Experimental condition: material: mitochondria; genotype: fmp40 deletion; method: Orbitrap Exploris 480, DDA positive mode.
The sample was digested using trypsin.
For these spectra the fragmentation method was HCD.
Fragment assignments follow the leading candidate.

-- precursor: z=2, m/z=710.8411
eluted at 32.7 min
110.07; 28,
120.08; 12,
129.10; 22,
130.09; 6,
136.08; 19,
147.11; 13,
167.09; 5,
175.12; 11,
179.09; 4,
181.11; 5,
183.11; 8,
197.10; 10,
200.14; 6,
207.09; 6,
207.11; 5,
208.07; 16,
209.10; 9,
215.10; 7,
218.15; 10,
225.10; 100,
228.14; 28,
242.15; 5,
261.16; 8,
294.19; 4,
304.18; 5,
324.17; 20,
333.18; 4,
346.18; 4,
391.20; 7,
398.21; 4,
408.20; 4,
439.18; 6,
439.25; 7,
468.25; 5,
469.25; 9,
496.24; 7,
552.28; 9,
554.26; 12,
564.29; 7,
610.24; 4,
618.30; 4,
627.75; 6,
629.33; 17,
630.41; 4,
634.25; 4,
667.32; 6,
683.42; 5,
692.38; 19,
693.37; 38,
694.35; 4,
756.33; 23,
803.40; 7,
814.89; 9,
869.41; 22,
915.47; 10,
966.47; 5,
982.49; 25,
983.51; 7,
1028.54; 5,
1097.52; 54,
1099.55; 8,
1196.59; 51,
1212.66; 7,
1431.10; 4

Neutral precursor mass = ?
Taking the proton mass 1.00728 off the m/z and then multiplying by 2 gives 1419.668 Da.

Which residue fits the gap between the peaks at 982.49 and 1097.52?
The gap amounts to 115.03; the matching residue is aspartate (D) at residue mass 115.03.

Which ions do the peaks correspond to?
225.10: b2+, 1097.52: y9+, 1196.59: y10+, 110.07: imm(H), 982.49: y8+, 756.33: y6+, 869.41: y7+, 324.17: b3+, 136.08: imm(Y), 554.26: y4+, 175.12: y1+, 197.10: a2+, 552.28: b5+, 215.10: internal VD, 667.32: y11++, 207.09: b2-H2O+, 333.18: b6++

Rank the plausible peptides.
SHVDLLSDDYTR (very strong)

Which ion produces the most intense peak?
The ion b2+ gives the peak at m/z 225.10; it corresponds to the first 2 residues (SH), charge 1+.

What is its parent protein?
Mitochondrial inner membrane i-AAA protease supercomplex subunit MGR3 (MGR3, Q04472), residues 144 to 155.

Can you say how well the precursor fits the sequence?
With a calculated m/z of 710.8388, the error comes to +3.3 ppm.